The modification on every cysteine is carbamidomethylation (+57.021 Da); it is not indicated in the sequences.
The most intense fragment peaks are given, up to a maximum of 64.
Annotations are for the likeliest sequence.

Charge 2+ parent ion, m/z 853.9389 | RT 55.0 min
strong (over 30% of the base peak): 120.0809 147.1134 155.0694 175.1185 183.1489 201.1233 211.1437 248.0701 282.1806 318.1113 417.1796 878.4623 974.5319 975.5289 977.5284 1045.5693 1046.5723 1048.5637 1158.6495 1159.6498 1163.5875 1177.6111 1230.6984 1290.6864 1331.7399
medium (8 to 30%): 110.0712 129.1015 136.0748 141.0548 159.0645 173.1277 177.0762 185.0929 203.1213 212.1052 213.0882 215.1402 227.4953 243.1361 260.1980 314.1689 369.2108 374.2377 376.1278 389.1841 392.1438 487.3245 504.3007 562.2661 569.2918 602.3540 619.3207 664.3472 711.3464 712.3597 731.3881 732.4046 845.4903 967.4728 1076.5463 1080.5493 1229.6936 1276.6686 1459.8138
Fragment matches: 147.1134 is y(1) +K, 260.1980 is y(2) +L, 374.2377 is y(3) +N, 487.3245 is y(4) +L, 602.3540 is y(5) +D, 731.3881 is y(6) +E, 878.4623 is y(7) +F, 977.5284 is y(8) +V, 1048.5637 is y(9) +A, 1177.6111 is y(10) +E, 1290.6864 is y(11) +I, 318.1113 is b(3) +ADM, 417.1796 is b(4) +V, 129.1015 is y(1)-H2O, 389.1841 is a(4), 314.1689 is int(IEA), 392.1438 is int(FED), 120.0809 is F immonium
ID: ADMVIEAVFEDLNLK
How sure: 99%
Formula: C76H123N17O25S
Precursor mass error: +2.1 ppm
Observed mass: 1705.863 Da
Order not shown by the fragments: A1-M3
Further peaks fit a co-eluting peptide: SCQTALAEILDVMVR (2+), giving 175.1185 is y(1), 248.0701 is b(2), 376.1278 is b(3), 619.3207 is y(5), 732.4046 is y(6), 845.4903 is y(7), 974.5319 is y(8), 1045.5693 is y(9), 1158.6495 is y(10), 1229.6936 is y(11)

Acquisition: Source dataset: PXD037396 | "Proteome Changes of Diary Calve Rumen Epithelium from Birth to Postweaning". The sample is from Bos taurus. Proteins were proteolysed with trypsin. Fragmentation was carried out by HCD, with Q Exactive HF as the instrument.